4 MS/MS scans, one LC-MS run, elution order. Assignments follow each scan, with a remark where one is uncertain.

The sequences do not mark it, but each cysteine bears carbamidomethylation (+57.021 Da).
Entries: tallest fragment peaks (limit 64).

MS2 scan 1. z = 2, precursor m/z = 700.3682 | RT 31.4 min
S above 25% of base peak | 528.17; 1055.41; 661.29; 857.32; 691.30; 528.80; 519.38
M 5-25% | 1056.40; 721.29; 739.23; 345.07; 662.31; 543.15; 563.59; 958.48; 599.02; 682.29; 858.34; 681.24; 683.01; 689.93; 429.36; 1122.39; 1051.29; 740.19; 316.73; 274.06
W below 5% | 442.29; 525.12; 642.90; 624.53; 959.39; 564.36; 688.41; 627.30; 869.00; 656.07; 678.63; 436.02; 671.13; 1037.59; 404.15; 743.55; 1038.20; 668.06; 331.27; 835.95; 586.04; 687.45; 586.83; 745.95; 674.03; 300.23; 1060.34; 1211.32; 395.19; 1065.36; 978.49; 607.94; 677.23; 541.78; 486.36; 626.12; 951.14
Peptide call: SDAAPTPVPQSAPR(+6) 0.99
Matched peaks:
436.02 → y4
661.29 → y6
857.32 → y8
958.48 → y9
1055.41 → y10
528.17 → y10++
563.59 → y11++
274.06 → b3
345.07 → b4
543.15 → b6
739.23 → b8
1051.29 → b11
1122.39 → b12
519.38 → y10-H2O++
525.12 → b6-H2O
721.29 → b8-H2O
691.30 → prec-H2O++
662.31 → y6 M+1
740.19 → b8 M+1
858.34 → y8 M+1
959.39 → y9 M+1
1056.40 → y10 M+1

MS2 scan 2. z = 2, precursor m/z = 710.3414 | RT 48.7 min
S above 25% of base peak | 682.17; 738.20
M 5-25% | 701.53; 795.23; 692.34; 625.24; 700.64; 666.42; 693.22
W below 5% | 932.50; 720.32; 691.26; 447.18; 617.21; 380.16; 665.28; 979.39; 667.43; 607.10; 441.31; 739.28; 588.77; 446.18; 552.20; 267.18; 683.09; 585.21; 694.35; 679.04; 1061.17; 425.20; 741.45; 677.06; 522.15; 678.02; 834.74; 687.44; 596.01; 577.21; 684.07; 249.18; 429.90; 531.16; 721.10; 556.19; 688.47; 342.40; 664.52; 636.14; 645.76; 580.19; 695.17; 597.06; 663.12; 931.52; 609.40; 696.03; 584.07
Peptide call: WGDEHIPGSPYR(+6) 0.99
Matched peaks:
441.31 → y3
682.17 → y6
795.23 → y7
932.50 → y8
588.77 → y10++
617.21 → y11++
625.24 → b5
738.20 → b6
979.39 → b9
665.28 → y6-NH3
607.10 → b5-H2O
720.32 → b6-H2O
701.53 → prec-H2O++
683.09 → y6 M+1
739.28 → b6 M+1

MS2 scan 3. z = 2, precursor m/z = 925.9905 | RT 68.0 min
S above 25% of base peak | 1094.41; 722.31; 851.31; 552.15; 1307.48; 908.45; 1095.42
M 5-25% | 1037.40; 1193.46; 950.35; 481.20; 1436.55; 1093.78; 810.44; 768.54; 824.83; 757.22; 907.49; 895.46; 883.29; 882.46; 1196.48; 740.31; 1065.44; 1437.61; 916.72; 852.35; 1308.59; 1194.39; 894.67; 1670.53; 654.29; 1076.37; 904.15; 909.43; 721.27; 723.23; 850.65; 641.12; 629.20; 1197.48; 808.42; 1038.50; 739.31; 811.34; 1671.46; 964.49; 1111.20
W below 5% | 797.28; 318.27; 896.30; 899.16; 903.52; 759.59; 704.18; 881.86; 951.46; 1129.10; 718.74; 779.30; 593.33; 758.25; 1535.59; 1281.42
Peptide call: TTIVENVGSVEGLAYHR(+6) 0.99
Matched peaks:
481.20 → y3
552.15 → y4
722.31 → y6
851.31 → y7
950.35 → y8
1037.40 → y9
1094.41 → y10
1193.46 → y11
1307.48 → y12
654.29 → y12++
1436.55 → y13
718.74 → y13++
1535.59 → y14
768.54 → y14++
824.83 → y15++
757.22 → b7
704.18 → y6-H2O
1076.37 → y10-H2O
641.12 → b6-NH3
739.31 → b7-H2O
740.31 → b7-NH3
797.28 → b8-NH3
883.29 → b9-H2O
1281.42 → b13-H2O
916.72 → prec-H2O++
723.23 → y6 M+1
758.25 → b7 M+1
852.35 → y7 M+1
951.46 → y8 M+1
1038.50 → y9 M+1
1095.42 → y10 M+1
1194.39 → y11 M+1
1308.59 → y12 M+1
1437.61 → y13 M+1

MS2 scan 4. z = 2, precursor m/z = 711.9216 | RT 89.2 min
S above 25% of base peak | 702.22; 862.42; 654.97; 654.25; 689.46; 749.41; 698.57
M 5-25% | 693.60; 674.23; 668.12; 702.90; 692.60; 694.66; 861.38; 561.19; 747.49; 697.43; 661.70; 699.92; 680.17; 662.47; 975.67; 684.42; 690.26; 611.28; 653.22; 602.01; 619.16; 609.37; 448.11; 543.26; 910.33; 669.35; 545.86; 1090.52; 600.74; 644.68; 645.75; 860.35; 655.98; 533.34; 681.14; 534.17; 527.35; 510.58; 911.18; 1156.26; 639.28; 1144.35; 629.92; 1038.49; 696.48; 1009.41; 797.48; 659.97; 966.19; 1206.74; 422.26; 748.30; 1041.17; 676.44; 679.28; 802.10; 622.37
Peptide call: FGQDIISPLLSVK(+6) 0.30
Matched peaks:
749.41 → y7
862.42 → y8
975.67 → y9
1090.52 → y10
545.86 → y10++
448.11 → b4
561.19 → b5
674.23 → b6
543.26 → b5-H2O
533.34 → a5
702.90 → prec-H2O++

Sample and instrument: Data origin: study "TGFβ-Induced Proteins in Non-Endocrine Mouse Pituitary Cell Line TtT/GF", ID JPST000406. Sample source (organism): Mus musculus. Recorded for this sample: strain: TtT/GF; material: cultured cells; silac mix: vehicle (light) and TGFβ (heavy); fraction: fraction 9. Enzyme: trypsin. Mass spectrometer used: LTQ Orbitrap. Expect fragment mass errors of up to 0.5 m/z.